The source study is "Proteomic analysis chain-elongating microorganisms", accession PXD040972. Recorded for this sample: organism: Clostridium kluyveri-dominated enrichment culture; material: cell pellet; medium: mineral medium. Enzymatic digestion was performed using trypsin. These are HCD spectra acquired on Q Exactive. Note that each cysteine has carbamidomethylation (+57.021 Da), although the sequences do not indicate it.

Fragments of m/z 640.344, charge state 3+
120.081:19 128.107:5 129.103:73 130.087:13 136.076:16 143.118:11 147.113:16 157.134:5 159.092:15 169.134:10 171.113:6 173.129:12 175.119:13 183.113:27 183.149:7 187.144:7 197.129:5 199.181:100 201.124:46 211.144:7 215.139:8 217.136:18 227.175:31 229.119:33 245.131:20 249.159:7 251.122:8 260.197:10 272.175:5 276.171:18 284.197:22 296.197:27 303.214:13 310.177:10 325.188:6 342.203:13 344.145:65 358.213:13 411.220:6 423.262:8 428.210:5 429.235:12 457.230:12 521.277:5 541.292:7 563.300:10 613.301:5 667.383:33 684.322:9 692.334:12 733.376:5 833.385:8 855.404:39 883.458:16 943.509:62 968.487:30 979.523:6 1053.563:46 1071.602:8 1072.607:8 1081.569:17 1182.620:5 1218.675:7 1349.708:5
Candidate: LDDIIMFKPLNTEEIK (near certain, 99%)
Modifications: none
Chemical formula: C87H143N19O27S
Calculated monoisotopic mass: 1918.0122 Da
Intensity explained: 39%
Cleavages seen: 10 of 15
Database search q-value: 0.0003
Neutral mass: 1918.010 Da
Residues whose order the peaks leave open: L1-D2, P9-L10, N11-E14
Fragment ions: 120.08 (Imm-F) | 129.10 (y1-H2O) | 130.09 (y1-NH3) | 147.11 (y1) | 201.12 (a2) | 229.12 (b2) | 260.20 (y2) | 325.19 (internal PLN) | 342.20 (internal DII) | 344.15 (b3) | 358.21 (internal IIM) | 429.24 (a4) | 457.23 (b4) | 684.32 (internal PLNTEE) | 733.38 (y6) | 943.51 (y8) | 1071.60 (y9) | 1072.61 (y9 iso1) | 1218.68 (y10) | 1349.71 (y11)